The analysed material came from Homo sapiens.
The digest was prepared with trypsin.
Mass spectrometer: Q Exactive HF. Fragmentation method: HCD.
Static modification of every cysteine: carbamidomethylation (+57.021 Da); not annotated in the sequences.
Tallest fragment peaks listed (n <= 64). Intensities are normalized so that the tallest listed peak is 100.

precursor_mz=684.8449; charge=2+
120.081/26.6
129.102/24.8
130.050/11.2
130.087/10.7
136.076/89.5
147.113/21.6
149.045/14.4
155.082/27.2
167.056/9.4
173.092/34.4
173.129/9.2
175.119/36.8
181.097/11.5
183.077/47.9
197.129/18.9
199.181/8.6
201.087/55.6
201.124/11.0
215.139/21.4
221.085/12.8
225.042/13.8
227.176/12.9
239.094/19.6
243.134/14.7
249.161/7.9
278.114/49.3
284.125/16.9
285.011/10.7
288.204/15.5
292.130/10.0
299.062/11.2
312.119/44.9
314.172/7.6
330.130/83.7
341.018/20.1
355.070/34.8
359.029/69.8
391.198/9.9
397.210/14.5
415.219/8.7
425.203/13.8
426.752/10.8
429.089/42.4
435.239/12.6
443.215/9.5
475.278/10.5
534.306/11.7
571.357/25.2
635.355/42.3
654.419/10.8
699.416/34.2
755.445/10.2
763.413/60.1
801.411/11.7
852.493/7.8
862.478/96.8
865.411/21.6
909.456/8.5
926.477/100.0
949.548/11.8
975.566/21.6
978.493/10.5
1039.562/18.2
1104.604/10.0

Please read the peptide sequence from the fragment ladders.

With m/z 684.8449 and charge 2+, the precursor has a neutral mass of 1367.675 Da.

Reading the y ions from the C-terminus, with water plus a proton (19.018) as the start:
y1 175.119: +156.101 = R
y2 288.204: +113.085 = L/I
y3 435.239: +147.035 = M(+15.99)
y4 534.306: +99.067 = V
y5 635.355: +101.049 = T
y6 763.413: +128.058 = Q
y7 926.477: +163.064 = Y
y8 1039.562: +113.085 = L/I
Subtracting the last y ion from MH+: 329.12 = an unresolved gap

The b ladder begins at 1.007 (a proton) and is read from the N-terminus:
b2 201.087: +200.080 = possibly A + E
b3 330.130: +129.043 = E
b4 443.215: +113.085 = L/I

Together the steps give {200.080}ELYQTVM(+15.99)LR, with each open stretch written as its mass. L stands for leucine or isoleucine, which have the same mass.

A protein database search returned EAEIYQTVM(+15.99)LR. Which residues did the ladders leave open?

200.080: EA, 200.080 by calculation
Calculated mass 1367.676 Da; observed 1367.675 Da.

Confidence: almost certain
Annotated peaks: 136.076 (immonium Y) | 173.092 (a2) | 173.129 (int. TV-CO) | 175.119 (y1) | 183.077 (b2-H2O) | 201.087 (b2) | 201.124 (int. TV) | 215.139 (int. EI-CO) | 243.134 (int. EI) | 288.204 (y2) | 292.130 (int. YQ) | 312.119 (b3-H2O) | 314.172 (int. AEI) | 330.130 (b3) | 415.219 (a4) | 425.203 (b4-H2O) | 435.239 (y3) | 443.215 (b4) | 534.306 (y4) | 571.357 (y5-CH4SO) | 635.355 (y5) | 699.416 (y6-CH4SO) | 763.413 (y6) | 862.478 (y7-CH4SO) | 909.456 (y7-NH3) | 926.477 (y7) | 975.566 (y8-CH4SO) | 1039.562 (y8) | 1104.604 (y9-CH4SO)